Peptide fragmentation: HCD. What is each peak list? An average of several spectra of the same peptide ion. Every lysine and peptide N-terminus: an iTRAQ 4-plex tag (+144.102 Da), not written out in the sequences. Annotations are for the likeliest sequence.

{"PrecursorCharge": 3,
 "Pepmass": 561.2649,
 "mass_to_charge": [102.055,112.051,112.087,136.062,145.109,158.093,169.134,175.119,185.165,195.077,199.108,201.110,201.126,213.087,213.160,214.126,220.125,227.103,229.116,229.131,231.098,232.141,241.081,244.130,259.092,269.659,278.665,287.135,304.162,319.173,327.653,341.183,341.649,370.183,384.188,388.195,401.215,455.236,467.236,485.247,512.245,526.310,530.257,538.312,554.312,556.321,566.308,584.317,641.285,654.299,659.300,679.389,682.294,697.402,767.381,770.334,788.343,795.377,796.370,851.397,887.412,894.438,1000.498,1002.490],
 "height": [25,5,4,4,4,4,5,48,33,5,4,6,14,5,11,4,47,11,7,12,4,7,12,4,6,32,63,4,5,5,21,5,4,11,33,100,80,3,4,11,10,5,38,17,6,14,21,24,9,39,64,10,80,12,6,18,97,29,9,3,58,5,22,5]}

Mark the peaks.
175.119 is y(1) | 304.162 is y(2) | 401.215 is y(3) | 201.110 is y(3)^2 | 530.257 is y(4) | 659.300 is y(5) | 788.343 is y(6) | 887.412 is y(7) | 1000.498 is y(8) | 232.141 is b(1) | 319.173 is b(2) | 682.294 is b(5) | 795.377 is b(6) | 894.438 is b(7) | 158.093 is y(1)-NH3 | 287.135 is y(2)-NH3 | 384.188 is y(3)-NH3 | 512.245 is y(4)-H2O | 641.285 is y(5)-H2O | 770.334 is y(6)-H2O | 388.195 is b(3)-H3PO4 | 485.247 is b(4)-H3PO4 | 584.317 is b(5)-H3PO4 | 697.402 is b(6)-H3PO4 | 654.299 is a(5) | 767.381 is a(6) | 185.165 is int. VL-CO | 199.108 is int. EP-CO | 201.126 is int. VE-CO | 213.160 is int. VL | 227.103 is int. EP | 229.116 is int. VE | 231.098 is int. EE-CO | 241.081 is int. EE-H2O | 259.092 is int. EE | 102.055 is Imm-E | 112.087 is Imm-R-NH3 | 145.109 is tag ion | 796.370 is b(6) M+1

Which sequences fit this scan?
SSS[Phospho]PVLVEEEPER
Certainty: firm

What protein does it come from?
Phosphatase and actin regulator 4 (Phactr4, Q501J7), residues 116 to 128.

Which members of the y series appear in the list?
y1, y2, y3, y4, y5, y6, y7 and y8.